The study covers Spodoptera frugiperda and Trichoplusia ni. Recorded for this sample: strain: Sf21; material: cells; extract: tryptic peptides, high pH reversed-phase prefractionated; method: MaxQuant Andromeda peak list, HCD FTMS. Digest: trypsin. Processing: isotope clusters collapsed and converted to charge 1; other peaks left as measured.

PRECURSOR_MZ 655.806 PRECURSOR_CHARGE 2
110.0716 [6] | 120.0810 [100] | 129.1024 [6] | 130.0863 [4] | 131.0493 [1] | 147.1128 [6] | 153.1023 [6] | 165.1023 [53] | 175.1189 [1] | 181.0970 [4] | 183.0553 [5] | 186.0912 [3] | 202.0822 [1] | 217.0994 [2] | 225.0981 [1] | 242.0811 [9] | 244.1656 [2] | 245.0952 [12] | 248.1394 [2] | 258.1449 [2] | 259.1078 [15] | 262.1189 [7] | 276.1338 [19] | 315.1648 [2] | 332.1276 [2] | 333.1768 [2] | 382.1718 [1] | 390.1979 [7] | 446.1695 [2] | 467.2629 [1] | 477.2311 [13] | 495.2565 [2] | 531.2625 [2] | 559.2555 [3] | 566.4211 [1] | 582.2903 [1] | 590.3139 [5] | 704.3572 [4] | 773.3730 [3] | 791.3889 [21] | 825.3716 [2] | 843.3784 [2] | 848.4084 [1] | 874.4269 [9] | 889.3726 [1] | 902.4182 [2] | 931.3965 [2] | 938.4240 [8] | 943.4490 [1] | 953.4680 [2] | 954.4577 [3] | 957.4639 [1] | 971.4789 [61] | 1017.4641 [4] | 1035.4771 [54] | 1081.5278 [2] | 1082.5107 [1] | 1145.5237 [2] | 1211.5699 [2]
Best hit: FQPM(ox)SNLSGGEK [99%]
Modifications: oxidation on M4; Formula: C55H87N15O20S; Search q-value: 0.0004; Order not shown by the fragments: F1-Q2, G10-E11
Explained peaks:
120.0810,Imm-F
971.4789,y10-CH4SO
791.3889,y8
276.1338,b2
259.1078,b2-NH3
477.2311,y5
245.0952,int. PM(ox)
874.4269,y9-CH4SO
938.4240,y9
390.1979,y4
147.1128,y1
129.1024,y1-H2O
590.3139,y6
704.3572,y7
130.0863,y1-NH3
773.3730,y8-H2O
559.2555,int. PM(ox)SNL
446.1695,int. PM(ox)SN
333.1768,y3
217.0994,int. PM(ox)-CO
248.1394,a2
1145.5237,y11-H2O
332.1276,int. PM(ox)S
258.1449,y2-H2O
315.1648,y3-H2O
202.0822,int. SN